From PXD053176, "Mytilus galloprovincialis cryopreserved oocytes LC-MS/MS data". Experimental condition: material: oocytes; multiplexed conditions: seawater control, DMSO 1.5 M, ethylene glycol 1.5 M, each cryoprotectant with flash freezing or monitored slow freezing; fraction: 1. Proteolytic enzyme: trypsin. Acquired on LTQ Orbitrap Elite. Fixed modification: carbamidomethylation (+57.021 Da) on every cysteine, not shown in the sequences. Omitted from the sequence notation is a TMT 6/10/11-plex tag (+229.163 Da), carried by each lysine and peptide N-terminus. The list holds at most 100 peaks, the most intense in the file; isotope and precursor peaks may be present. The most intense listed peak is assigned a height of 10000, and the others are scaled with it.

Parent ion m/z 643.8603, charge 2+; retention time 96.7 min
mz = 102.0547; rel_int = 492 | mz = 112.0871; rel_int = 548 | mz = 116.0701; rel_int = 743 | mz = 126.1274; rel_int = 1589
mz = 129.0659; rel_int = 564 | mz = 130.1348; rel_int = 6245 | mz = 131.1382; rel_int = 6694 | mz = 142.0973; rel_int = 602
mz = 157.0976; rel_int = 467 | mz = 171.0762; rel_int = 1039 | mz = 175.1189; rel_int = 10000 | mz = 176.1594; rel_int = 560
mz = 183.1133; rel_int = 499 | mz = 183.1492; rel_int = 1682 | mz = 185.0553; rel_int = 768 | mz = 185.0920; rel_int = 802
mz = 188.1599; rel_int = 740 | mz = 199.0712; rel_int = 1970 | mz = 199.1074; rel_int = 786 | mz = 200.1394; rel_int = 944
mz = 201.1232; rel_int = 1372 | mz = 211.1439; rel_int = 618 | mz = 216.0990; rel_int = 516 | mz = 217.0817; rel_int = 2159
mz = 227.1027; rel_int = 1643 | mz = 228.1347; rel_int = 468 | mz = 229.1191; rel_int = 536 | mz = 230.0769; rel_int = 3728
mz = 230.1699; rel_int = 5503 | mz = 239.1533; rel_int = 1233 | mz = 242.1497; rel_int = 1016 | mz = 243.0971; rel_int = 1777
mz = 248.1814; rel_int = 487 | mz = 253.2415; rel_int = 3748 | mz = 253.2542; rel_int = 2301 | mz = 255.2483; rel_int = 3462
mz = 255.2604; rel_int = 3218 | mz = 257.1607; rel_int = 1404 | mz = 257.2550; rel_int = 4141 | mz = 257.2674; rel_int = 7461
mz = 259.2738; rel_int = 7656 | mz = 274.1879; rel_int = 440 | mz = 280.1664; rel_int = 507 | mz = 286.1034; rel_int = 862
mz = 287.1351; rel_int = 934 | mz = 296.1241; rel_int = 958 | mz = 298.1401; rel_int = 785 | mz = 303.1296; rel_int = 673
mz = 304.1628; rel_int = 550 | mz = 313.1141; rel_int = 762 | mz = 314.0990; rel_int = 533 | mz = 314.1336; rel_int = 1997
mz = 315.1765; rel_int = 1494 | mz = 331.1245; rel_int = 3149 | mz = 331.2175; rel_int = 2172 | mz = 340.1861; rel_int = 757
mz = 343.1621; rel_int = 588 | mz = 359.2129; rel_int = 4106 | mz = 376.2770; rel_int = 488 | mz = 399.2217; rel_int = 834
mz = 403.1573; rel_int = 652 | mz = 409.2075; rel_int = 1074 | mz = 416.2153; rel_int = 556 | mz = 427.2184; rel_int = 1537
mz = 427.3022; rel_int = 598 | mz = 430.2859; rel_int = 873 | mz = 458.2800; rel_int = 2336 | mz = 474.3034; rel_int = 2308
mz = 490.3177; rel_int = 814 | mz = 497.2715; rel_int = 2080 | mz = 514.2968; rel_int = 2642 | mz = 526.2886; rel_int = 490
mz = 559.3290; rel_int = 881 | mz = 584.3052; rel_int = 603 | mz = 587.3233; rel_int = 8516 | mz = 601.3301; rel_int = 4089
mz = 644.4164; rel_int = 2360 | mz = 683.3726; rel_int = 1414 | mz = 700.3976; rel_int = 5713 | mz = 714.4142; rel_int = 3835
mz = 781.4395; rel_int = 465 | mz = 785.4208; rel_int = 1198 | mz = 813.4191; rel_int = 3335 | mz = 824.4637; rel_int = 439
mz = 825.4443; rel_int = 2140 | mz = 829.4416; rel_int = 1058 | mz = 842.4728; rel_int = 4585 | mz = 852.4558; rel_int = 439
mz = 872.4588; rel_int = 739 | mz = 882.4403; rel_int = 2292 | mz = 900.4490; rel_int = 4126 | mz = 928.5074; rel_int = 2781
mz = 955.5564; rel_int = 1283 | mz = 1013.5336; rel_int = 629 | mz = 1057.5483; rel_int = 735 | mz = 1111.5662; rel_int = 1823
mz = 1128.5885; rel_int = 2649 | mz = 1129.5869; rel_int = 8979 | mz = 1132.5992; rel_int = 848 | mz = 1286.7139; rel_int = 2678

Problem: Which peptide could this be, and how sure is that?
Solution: EVEPESLVR
Estimated confidence: confident, 99%
Alternative assignments: none

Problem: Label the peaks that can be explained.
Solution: y1 = 175.1189, y2 = 274.1879, y4 = 474.3034, y6 = 700.3976, y7 = 829.4416, y8 = 928.5074, b1 = 359.2129, b2 = 458.2800, b3 = 587.3233, b5 = 813.4191, b6 = 900.4490, b7 = 1013.5336, y2-NH3 = 257.1607, y6-NH3 = 683.3726, b6-H2O = 882.4403, a1 = 331.2175, a2 = 430.2859, a3 = 559.3290, a5 = 785.4208, a6 = 872.4588, prec = 1286.7139, PES-H2O internal = 296.1241, PES internal = 314.1336, PESL internal = 427.2184, PESLV internal = 526.2886, E immonium = 102.0547, R-NH3 immonium = 112.0871, cleaved tag = 230.1699, reporter = 126.1274, reporter = 130.1348, reporter = 131.1382

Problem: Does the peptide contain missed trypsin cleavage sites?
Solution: Missed cleavages: none.

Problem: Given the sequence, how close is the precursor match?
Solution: Taking 643.8613 as the calculated m/z, the error equals -1.6 ppm.